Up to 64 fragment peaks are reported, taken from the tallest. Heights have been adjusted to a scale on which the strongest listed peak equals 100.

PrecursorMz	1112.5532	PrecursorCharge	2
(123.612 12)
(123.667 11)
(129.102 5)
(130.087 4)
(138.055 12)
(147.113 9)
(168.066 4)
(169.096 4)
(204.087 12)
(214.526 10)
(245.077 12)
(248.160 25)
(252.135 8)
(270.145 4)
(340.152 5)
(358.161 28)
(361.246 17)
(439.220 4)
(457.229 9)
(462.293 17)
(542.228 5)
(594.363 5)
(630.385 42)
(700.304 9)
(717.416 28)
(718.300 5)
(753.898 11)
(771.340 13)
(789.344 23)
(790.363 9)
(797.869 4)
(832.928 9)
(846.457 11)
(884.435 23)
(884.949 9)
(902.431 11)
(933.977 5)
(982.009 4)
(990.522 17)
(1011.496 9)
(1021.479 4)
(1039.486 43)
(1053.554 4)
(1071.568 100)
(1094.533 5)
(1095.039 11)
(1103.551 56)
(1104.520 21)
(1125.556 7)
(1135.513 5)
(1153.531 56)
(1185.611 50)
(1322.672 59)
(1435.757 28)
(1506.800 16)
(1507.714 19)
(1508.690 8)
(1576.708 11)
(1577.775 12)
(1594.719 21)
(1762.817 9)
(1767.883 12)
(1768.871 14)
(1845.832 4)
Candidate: EDLVCSAALHNPQESPATLTK
Chance of being right: 99%
Modified residues: none | Molecular formula: C94H154N26O34S | Calculated monoisotopic mass: 2223.0841 Da | Matched intensity: 83% | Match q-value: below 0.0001 | Precursor neutral mass: 2223.092 Da
Matched peaks: 1071.568 (y10), 1322.672 (y12), 1153.531 (b11), 1103.551 (precursor-18^2+), 1185.611 (y11), 1039.486 (b10), 630.385 (y6), 1435.757 (y13), 717.416 (y7), 358.161 (b3), 248.160 (y2), 884.435 (y17^2+), 789.344 (b8), 1594.719 (b15), 361.246 (y3), 990.522 (y19^2+), 462.293 (y4), 1506.800 (y14), 771.340 (b8-18), 245.077 (b2), 1767.883 (y17), 753.898 (y14^2+), 902.431 (b9), 1576.708 (b15-18), 846.457 (y8), 457.229 (b4), 1762.817 (b17), 832.928 (y16^2+), 1011.496 (a10), 147.113 (y1), 700.304 (b7-18), 252.135 (internal-PAT-18), 718.300 (b7), 542.228 (b5-18), 1135.513 (b11-18), 129.102 (y1-18), 933.977 (y18^2+), 340.152 (b3-18), 270.145 (internal-PAT), 982.009 (y19-17^2+), 1053.554 (y10-18), 169.096 (internal-PA), 1845.832 (b18-18), 130.087 (y1-17), 439.220 (b4-18), 797.869 (b15^2+), 1021.479 (b10-18)

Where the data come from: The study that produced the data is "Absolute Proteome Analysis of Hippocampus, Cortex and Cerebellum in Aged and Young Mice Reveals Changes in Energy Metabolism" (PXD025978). The sample comes from Mus musculus. For digestion, trypsin was used. Fragmentation by HCD; spectra measured on Q Exactive HF.